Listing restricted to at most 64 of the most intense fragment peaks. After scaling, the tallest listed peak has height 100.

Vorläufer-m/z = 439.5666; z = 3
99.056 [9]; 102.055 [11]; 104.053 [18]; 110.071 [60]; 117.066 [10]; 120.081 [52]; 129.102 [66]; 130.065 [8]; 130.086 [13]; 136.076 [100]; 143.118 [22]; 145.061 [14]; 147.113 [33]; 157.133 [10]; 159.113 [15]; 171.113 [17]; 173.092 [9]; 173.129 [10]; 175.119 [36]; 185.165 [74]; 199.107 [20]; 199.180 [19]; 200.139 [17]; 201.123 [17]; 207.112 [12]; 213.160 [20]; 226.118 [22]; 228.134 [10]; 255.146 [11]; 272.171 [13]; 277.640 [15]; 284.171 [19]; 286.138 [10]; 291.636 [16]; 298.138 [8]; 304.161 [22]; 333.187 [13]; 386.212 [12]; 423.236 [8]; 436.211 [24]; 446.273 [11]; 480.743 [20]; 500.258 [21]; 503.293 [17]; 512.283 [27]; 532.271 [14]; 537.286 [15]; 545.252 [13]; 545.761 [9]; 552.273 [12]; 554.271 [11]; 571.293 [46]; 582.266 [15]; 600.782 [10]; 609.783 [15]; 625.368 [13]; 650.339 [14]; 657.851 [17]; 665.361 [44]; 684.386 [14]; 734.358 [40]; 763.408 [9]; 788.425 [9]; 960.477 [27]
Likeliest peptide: GSVIGDYIVEHK
Probability correct: 99%
Also possible: none
Modified residues: none | Elemental formula: C59H93N15O19 | Intensity explained: 36% | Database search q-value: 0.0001 | Precursor neutral mass: 1315.678 Da
Assignments:
mz,ion
147.113,y1
284.171,y2
207.112,y3++
512.283,y4
625.368,y5
788.425,y6
960.477,y8
480.743,y8++
537.286,y9++
145.061,b2
129.102,y1-H2O
130.086,y1-NH3
226.118,b3-H2O
117.066,a2
286.138,int IGD
102.055,immonium E
110.071,immonium H
136.076,immonium Y

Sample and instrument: Protein digestion was performed with trypsin.